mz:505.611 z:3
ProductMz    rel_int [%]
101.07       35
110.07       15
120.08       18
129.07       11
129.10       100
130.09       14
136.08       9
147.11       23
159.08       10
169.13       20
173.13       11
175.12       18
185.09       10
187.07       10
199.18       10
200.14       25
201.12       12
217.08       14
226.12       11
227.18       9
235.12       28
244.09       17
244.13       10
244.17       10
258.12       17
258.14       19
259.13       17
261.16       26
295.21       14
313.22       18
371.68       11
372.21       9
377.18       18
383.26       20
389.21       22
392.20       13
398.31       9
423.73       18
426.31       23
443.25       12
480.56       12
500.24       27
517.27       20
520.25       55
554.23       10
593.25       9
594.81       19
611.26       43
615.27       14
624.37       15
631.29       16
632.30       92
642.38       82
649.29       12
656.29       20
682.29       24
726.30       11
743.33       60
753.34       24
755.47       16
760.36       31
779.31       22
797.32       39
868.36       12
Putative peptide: AKLITDLQDQNQK - 99%
Modifications: none
Molecular formula: C64H111N19O23
Bond coverage: 9 of 12
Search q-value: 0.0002
Protein: Kinesin-1 heavy chain (KIF5B, P33176)
Organism: Homo sapiens
Observed mass: 1513.811 Da
Labelled peaks:
- 147.11: y1
- 389.21: y3
- 517.27: y4
- 632.30: y5
- 760.36: y6
- 200.14: b2
- 313.22: b3
- 426.31: b4
- 642.38: b6
- 755.47: b7
- 129.10: y1-H2O
- 130.09: y1-NH3
- 258.14: y2-NH3
- 500.24: y4-NH3
- 615.27: y5-NH3
- 743.33: y6-NH3
- 371.68: y6-H2O++
- 295.21: b3-H2O
- 624.37: b6-H2O
- 398.31: a4
- 443.25: int LITD
- 101.07: immonium Q
Likely co-fragmented peptide: HPGDFGADAQGAMNK (3+), giving b2 235.12, y2 261.16, y3 392.20, y5 520.25, b5 554.23, b6 611.26, b7 682.29, b8 797.32, b9 868.36

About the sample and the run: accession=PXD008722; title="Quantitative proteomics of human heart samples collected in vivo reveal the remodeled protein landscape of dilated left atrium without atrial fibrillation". Origin (species): Homo sapiens. The sample: material: right atrium biopsy; clinical group: mitral valve regurgitation; fraction: 9. The proteins underwent trypsin digestion. The peptide ions were fragmented by HCD; the mass spectrometer was Q Exactive.